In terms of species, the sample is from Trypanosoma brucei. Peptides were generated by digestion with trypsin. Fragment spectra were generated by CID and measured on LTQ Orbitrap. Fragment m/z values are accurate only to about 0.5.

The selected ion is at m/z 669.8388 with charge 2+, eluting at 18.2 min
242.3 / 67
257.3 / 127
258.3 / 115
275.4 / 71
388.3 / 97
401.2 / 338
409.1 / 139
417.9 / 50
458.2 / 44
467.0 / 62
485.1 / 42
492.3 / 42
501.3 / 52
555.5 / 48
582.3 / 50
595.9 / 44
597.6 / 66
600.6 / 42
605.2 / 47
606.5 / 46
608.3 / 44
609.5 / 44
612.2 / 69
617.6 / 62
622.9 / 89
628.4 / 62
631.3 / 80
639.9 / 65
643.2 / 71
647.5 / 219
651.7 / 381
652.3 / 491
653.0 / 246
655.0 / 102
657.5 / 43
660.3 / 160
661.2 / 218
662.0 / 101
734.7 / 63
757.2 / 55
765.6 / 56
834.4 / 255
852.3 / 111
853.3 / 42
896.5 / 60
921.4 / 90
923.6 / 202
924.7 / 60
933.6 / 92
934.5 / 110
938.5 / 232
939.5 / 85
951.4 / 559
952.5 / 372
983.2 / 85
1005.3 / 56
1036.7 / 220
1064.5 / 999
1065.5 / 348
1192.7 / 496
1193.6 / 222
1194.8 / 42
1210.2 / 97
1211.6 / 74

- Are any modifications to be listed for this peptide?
  No modification to report.

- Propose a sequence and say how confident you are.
  REDYNSSVIQK
Confidence in the match: confident
Close rivals: none close

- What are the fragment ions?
  - 1064.5: b9
- 951.4: b8
- 1192.7: b10
- 952.5: b8 M+1
- 1065.5: b9 M+1
- 401.2: b3
- 834.4: b7-18
- 938.5: y8
- 1193.6: b10 M+1
- 660.3: b5-18
- 852.3: b7
- 934.5: b8-17
- 388.3: y3
- 921.4: y8-17
- 939.5: y8 M+1
- 853.3: b7 M+1

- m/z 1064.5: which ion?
  m/z 1064.5, ion b9, the first 9 residues (REDYNSSVI), charge 1+.

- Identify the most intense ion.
  m/z 1064.5 is assigned as b9, that is, the first 9 residues (REDYNSSVI), charge 1+.

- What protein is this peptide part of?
  MEX67-like NTF2-like domain-containing protein (Tb11.22.0007, Q386S5), residues 205 to 215.

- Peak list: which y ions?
  y3 and y8.